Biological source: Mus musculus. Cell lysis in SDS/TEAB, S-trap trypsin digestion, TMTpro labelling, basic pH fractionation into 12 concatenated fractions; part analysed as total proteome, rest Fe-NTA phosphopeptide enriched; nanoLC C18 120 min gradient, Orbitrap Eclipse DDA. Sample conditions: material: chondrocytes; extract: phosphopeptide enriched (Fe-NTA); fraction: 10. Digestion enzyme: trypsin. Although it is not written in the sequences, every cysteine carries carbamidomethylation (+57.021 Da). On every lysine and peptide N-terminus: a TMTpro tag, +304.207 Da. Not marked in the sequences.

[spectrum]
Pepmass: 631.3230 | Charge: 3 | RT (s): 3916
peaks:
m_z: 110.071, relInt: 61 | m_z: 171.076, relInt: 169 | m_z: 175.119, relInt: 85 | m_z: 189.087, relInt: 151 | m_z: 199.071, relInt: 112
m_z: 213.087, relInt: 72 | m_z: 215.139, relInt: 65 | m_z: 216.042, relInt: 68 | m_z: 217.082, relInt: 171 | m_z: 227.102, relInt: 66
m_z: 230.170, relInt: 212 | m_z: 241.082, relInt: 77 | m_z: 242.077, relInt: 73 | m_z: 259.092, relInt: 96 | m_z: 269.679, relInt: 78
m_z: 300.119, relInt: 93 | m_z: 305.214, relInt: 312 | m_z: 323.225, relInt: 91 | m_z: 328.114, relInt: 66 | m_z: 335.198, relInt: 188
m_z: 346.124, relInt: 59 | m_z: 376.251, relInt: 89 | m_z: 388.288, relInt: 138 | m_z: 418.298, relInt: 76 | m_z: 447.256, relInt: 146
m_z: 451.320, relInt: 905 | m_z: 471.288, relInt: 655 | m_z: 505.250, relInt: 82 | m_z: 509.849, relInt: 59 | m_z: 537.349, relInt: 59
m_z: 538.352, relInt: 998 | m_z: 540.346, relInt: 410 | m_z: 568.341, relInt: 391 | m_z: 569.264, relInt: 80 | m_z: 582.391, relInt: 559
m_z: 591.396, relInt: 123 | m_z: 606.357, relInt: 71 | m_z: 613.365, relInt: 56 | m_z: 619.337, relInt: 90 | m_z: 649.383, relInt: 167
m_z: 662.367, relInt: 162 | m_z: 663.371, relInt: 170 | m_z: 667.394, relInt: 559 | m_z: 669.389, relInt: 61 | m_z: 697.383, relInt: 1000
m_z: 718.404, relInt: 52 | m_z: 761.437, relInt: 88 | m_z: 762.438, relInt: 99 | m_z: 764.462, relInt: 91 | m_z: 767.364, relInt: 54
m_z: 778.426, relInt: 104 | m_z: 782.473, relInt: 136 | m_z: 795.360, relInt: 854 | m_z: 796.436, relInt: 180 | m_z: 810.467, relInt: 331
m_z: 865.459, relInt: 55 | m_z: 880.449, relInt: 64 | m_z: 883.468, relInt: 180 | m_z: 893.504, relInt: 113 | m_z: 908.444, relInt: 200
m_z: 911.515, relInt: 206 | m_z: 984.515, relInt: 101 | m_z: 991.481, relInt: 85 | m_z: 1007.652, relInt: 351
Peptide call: PS[Phospho]PELTSEESK [99%]
Modifications: phosphorylation on S2 | Elemental formula: C66[13C]14H133N14[15N]4O31P | Precursor mass error: -0.1 ppm | Share of listed intensity explained: 67% | Backbone bonds with an ion: 8 of 10 | From protein: Heat shock protein 105 kDa (Hsph1, Q61699) | Protein's organism: Mus musculus | Measured neutral mass: 1890.947 Da | Peptide ends: one end was not made by the enzyme
Assignments: internal-TS-H2O 171.08, internal-TS 189.09, internal-SE-H2O 199.07, internal-LT 215.14, internal-SE 217.08, internal-PE 227.10, internal-EE-H2O 241.08, internal-EE 259.09, y2^2+ 269.68, tag ion 305.21, internal-SEE-H2O 328.11, internal-SEE 346.12, y1 451.32, b2-H3PO4 471.29, y2 538.35, b3-H3PO4 568.34, b2 569.26, y3-H2O 649.38, y3 667.39, b4-H3PO4 697.38, a4 767.36, y4-H2O 778.43, b4 795.36, y4 796.44, b5-H3PO4 810.47, y5-H2O 865.46, a5 880.45, y5 883.47, b5 908.44, b6-H3PO4 911.52, y6 984.52, b6-H2O 991.48